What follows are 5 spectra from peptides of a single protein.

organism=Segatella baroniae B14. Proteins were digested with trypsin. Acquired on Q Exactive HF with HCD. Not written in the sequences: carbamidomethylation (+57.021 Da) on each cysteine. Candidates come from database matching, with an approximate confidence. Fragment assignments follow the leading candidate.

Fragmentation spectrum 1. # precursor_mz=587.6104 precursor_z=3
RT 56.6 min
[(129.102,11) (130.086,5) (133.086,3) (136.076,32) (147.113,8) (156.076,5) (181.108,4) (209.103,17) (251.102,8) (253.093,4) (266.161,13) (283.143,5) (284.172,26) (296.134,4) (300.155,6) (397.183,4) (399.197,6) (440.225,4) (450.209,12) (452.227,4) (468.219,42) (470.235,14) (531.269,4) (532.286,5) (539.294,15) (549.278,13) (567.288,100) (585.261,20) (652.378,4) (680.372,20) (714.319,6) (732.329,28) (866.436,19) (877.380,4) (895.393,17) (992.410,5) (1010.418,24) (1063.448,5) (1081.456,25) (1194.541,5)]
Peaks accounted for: 147.113: y1, 284.172: y2, 399.197: y3, 470.235: y4, 585.261: y5, 732.329: y6, 895.393: y7, 1010.418: y8, 1081.456: y9, 1194.541: y10, 209.103: b2, 296.134: b3, 397.183: b4, 468.219: b5, 567.288: b6, 680.372: b7, 866.436: b9, 129.102: y1-H2O, 130.086: y1-NH3, 266.161: y2-H2O, 452.227: y4-H2O, 714.319: y6-H2O, 877.380: y7-H2O, 992.410: y8-H2O, 1063.448: y9-H2O, 450.209: b5-H2O, 549.278: b6-H2O, 181.108: a2, 440.225: a5, 539.294: a6, 652.378: a7, 253.093: internal-DH, 300.155: internal-IAD, 136.076: imm Y
Shortlist:
#1 HASTAVIADYFDADHK (prob. 99%)

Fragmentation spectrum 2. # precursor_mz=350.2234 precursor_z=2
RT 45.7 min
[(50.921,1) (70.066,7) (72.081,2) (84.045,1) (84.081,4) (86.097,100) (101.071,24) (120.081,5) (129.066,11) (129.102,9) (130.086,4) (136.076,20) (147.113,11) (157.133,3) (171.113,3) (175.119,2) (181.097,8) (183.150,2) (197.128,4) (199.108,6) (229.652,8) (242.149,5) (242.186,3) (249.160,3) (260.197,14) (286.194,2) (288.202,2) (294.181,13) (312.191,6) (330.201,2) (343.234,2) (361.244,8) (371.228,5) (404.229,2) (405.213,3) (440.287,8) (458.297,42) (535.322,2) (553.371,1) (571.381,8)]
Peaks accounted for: 147.113: y1, 260.197: y2, 361.244: y3, 458.297: y4, 229.652: y4^2+, 571.381: y5, 286.194: y5^2+, 129.066: b2, 242.149: b3, 129.102: y1-H2O, 130.086: y1-NH3, 242.186: y2-H2O, 343.234: y3-H2O, 440.287: y4-H2O, 553.371: y5-H2O, 535.322: b6-H2O, 101.071: a2, 171.113: internal-PT-CO, 181.097: internal-PT-H2O, 199.108: internal-PT, 294.181: internal-LPT-H2O, 312.191: internal-LPT, 70.066: imm P, 84.081: imm K-NH3, 86.097: imm L/I
Shortlist:
#1 GALPTLK (prob. 95%)

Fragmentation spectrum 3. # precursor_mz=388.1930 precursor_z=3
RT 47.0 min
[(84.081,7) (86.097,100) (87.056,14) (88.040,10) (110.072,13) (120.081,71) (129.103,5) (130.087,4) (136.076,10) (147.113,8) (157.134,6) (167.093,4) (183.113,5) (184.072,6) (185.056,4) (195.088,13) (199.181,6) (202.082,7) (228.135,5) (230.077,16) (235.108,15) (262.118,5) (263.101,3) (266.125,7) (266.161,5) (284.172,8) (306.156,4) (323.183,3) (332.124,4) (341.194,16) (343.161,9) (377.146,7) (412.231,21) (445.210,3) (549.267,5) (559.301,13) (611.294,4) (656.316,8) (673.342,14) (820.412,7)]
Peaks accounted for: 147.113: y1, 284.172: y2, 341.194: y3, 412.231: y4, 559.301: y5, 673.342: y6, 820.412: y7, 228.135: b2, 343.161: b3, 129.103: y1-H2O, 130.087: y1-NH3, 266.161: y2-H2O, 323.183: y3-H2O, 656.316: y6-NH3, 167.093: internal-GH-CO, 195.088: internal-GH, 202.082: internal-ND-CO, 230.077: internal-ND, 235.108: internal-DF-CO, 262.118: internal-FN, 263.101: internal-DF, 266.125: internal-AGH, 377.146: internal-NDF, 84.081: imm K-NH3, 86.097: imm L/I, 87.056: imm N, 88.040: imm D, 110.072: imm H, 120.081: imm F
Shortlist:
#1 INDFNFAGHK (prob. 99%)

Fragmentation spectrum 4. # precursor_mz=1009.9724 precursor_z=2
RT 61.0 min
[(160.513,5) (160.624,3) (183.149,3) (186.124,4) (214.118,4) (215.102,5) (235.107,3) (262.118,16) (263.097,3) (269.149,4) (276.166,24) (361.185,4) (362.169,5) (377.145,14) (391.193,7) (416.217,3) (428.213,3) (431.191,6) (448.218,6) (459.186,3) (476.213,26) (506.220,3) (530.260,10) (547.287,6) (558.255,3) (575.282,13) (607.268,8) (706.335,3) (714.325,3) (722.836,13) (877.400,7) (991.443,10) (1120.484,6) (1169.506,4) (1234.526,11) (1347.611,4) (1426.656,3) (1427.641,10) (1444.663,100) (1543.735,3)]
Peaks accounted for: 276.166: y2, 391.193: y3, 506.220: y4, 607.268: y5, 706.335: y6, 877.400: y8, 991.443: y9, 1120.484: y10, 1234.526: y11, 1347.611: y12, 1444.663: y13, 722.836: y13^2+, 1543.735: y14, 215.102: b2, 362.169: b3, 476.213: b4, 575.282: b5, 1426.656: y13-H2O, 1427.641: y13-NH3, 714.325: y13-NH3^2+, 459.186: b4-NH3, 558.255: b5-NH3, 448.218: a4, 547.287: a5, 186.124: internal-NV-CO, 214.118: internal-NV, 262.118: internal-FN, 361.185: internal-FNV, 377.145: internal-DFN
Shortlist:
#1 VDFNVPLNENGNVTDDTR (prob. 99%)

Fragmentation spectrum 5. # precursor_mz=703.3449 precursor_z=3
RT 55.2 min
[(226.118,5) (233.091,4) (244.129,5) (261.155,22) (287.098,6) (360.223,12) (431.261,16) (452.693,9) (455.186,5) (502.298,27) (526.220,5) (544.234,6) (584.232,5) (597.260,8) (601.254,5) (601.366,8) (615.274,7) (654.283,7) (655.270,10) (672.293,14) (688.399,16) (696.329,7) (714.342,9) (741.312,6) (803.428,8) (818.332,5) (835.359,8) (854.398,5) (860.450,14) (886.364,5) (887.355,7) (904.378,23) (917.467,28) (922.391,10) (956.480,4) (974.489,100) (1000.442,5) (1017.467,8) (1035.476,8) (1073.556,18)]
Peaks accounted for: 261.155: y2, 360.223: y3, 431.261: y4, 502.298: y5, 601.366: y6, 688.399: y7, 803.428: y8, 860.450: y9, 917.467: y10, 974.489: y11, 1073.556: y12, 544.234: b5, 601.254: b6, 672.293: b7, 835.359: b8, 922.391: b9, 1035.476: b10, 244.129: y2-NH3, 956.480: y11-H2O, 526.220: b5-H2O, 584.232: b6-NH3, 654.283: b7-H2O, 655.270: b7-NH3, 818.332: b8-NH3, 904.378: b9-H2O, 1017.467: b10-H2O, 287.098: internal-GGGD
Shortlist:
#1 ATQENGAYSLVGGGDSVAAVNK (prob. 99%)

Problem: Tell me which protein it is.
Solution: Phosphoglycerate kinase (pgk, D8DY78).

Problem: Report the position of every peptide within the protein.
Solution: INDFNFAGHK (3-12), VDFNVPLNENGNVTDDTR (17-34), GALPTLK (37-43), HASTAVIADYFDADHK (170-185), ATQENGAYSLVGGGDSVAAVNK (361-382).

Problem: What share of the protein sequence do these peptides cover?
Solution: They account for 73 of the protein's 417 residues (18%).